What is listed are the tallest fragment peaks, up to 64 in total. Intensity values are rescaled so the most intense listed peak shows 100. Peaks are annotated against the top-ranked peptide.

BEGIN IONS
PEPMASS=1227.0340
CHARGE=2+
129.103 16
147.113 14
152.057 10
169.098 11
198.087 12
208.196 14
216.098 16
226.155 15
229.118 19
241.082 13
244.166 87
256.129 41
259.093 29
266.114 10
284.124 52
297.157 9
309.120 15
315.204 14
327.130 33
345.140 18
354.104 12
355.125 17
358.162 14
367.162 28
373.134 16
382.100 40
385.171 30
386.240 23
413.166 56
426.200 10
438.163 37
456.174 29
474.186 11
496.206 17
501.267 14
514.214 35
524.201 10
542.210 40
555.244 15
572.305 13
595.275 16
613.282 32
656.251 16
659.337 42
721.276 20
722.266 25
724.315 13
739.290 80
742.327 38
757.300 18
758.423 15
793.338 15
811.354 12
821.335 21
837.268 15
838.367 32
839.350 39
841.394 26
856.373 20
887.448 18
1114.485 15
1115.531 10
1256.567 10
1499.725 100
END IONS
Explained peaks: 129.10 is y1-H2O, 147.11 is y1, 226.16 is y2-H2O, 244.17 is y2, 256.13 is int(PAS), 284.12 is b3-H3PO4, 315.20 is y3, 327.13 is int(ENT-H2O), 345.14 is int(ENT), 354.10 is a3, 355.13 is int(EEN-H2O), 358.16 is int(VEE), 373.13 is int(EEN), 382.10 is b3, 385.17 is int(PASE), 386.24 is y4, 413.17 is b4-H3PO4, 474.19 is int(EENT), 501.27 is y5, 514.21 is int(PASEE), 542.21 is b5-H3PO4, 572.31 is y6, 613.28 is int(PASEEV), 656.25 is b6-H3PO4, 659.34 is y7, 757.30 is b7-H3PO4, 837.27 is b7-H2O, 856.37 is b8-H3PO4, 887.45 is y9, 1499.73 is y15
Plausible peptides:
1. S[+79.9663]DVEENTVPASEEVEVSADAAPK | 0.99
Formula: C98H158N25O46P | Theoretical neutral mass: 2452.0530 Da | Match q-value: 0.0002 | Protein match: 40S ribosomal protein S12 (NCU06432, Q7RV74) | Residues: 2-24 | Organism: Neurospora crassa

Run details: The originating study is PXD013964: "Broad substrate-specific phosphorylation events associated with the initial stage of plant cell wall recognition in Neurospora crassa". Species: Neurospora crassa. The protein sample was treated with trypsin for digestion. Analysis was carried out on Q Exactive.